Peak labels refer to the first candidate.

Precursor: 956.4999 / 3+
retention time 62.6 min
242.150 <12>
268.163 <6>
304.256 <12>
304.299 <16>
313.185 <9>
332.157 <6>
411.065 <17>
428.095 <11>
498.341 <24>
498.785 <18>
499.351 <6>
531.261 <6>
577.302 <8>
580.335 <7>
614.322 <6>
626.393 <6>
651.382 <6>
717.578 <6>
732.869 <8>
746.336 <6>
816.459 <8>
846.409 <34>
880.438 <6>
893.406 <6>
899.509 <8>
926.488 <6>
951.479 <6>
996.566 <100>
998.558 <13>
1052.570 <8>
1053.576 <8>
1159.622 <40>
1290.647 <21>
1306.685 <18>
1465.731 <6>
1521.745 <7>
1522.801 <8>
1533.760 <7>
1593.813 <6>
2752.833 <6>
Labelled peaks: 242.150 b3, 313.185 b4, 332.157 internal FPS, 498.341 y4, 498.785 y8²⁺, 580.335 b7-H2O, 626.393 y5, 651.382 b8-H2O, 816.459 b9, 899.509 y7, 996.566 y8, 1159.622 y9, 1306.685 y10
First choice: GLAALTAAFPSQFASQFYPC[Carbamidomethyl]LQPLLR
Assignment confidence: 0.90
Elemental formula: C134H203N33O35S; Monoisotopic mass: 2866.4840 Da; Precursor error: -2.1 ppm; Intensity explained: 51%; Bonds covered: 9 of 25; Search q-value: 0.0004; Source protein: HEAT repeat-containing protein (TGGT1_315670, S7W129); Protein positions: 385-410; Organism: Toxoplasma gondii; Neutral mass: 2866.478 Da

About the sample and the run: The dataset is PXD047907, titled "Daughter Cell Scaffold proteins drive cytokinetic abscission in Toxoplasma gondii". The sample comes from Toxoplasma gondii GT1. Experimental condition: material: tachyzoites. The proteins were cleaved with trypsin. For these measurements the instrument was Q Exactive.